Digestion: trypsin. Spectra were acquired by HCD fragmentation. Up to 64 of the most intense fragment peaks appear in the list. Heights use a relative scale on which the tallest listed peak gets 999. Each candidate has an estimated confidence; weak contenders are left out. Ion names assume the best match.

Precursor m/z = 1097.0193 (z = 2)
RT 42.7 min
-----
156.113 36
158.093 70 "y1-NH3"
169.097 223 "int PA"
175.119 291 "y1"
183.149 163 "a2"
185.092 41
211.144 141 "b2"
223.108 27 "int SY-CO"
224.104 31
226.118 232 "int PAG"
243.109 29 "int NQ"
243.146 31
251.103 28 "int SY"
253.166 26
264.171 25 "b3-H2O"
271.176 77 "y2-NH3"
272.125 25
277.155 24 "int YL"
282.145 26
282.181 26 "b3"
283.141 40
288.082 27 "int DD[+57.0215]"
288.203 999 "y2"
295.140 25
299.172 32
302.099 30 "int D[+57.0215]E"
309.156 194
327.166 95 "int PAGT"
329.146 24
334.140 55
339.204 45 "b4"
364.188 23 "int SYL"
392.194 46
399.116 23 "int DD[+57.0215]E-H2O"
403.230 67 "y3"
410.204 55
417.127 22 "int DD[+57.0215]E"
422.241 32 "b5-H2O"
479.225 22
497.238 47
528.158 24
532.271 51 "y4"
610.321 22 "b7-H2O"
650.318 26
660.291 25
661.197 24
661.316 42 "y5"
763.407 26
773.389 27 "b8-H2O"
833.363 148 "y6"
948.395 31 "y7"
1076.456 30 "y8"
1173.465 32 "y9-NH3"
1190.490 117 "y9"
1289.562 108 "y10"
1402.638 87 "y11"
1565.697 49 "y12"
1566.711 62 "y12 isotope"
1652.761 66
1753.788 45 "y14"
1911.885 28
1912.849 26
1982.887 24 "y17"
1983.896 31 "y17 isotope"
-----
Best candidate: IPAGTTSYLVNQDD[+57.0215]EEDLR
Match confidence: tentative
Close rivals: LPAGTTSYLVNQDD[+57.0215]EEDLR [tentative]